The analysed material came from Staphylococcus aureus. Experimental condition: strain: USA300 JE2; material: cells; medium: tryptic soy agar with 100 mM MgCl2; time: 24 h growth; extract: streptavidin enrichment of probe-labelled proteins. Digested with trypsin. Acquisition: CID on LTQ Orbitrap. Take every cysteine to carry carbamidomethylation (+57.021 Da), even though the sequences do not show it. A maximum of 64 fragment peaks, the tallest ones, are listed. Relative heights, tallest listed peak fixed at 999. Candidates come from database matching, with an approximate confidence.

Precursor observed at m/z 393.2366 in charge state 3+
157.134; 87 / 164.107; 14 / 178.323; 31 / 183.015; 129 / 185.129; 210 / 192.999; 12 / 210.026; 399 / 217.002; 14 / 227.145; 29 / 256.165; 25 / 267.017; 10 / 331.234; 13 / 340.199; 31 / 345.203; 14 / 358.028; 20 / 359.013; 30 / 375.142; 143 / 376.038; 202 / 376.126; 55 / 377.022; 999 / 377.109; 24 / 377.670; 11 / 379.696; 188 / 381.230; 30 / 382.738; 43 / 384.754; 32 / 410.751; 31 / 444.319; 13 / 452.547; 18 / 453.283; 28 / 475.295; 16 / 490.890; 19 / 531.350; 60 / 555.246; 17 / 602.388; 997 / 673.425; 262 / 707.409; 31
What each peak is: y3+ +IAH at 340.199, y4+ +I at 453.283, y4++ at 227.145, y7++ +PTL at 382.738, y9++ +GK at 475.295, b7-H2O+ at 707.409, b8-H2O++ at 410.751
Proposed peptides:
* EVGKPTLIIAH (0.70)
* none of these (0.30)